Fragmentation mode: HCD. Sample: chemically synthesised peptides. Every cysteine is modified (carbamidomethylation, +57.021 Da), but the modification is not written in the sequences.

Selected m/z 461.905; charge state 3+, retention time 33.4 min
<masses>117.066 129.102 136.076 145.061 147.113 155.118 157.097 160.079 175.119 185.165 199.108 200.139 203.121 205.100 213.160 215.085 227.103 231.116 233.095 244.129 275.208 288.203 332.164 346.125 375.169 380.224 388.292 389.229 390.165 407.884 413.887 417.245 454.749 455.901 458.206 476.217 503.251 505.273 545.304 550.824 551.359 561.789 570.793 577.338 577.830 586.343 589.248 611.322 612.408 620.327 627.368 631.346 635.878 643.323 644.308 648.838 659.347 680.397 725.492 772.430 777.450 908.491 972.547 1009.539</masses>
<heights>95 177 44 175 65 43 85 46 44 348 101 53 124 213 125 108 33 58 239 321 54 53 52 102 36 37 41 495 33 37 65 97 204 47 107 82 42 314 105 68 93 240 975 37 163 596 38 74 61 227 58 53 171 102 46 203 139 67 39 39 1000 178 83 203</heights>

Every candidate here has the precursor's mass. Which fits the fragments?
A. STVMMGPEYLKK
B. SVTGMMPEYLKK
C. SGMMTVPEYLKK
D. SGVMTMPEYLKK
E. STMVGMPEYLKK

Chosen: D (SGVMTMPEYLKK). Ion matches (b and y): 8 for A, 11 for B, 10 for C, 18 for D and 11 for E.

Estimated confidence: 0.99
Annotated peaks: y1 at 147.113 | y2 at 275.208 | y3 at 388.292 | y4 at 551.359 | y5 at 680.397 | y6 at 777.450 | y6²⁺ at 389.229 | y7 at 908.491 | y7²⁺ at 454.749 | y8 at 1009.539 | y8²⁺ at 505.273 | y9²⁺ at 570.793 | y10²⁺ at 620.327 | y10³⁺ at 413.887 | y11²⁺ at 648.838 | b2 at 145.061 | b3 at 244.129 | b4 at 375.169 | b5 at 476.217 | y1-H2O at 129.102 | y6-H2O²⁺ at 380.224 | y9-H2O²⁺ at 561.789 | y10-H2O²⁺ at 611.322 | b5-H2O at 458.206 | b6-H2O at 589.248 | a2 at 117.066 | prec-H2O³⁺ at 455.901 | int(GV) at 157.097 | int(PE-CO) at 199.108 | int(VM-CO) at 203.121 | int(MT-CO) at 205.100 | int(MT-H2O) at 215.085 | int(PE) at 227.103 | int(VM) at 231.116 | int(MT) at 233.095 | int(VMT) at 332.164 | int(PEY) at 390.165 | int(PEYL) at 503.251 | int(PEYLK) at 631.346 | immonium Y at 136.076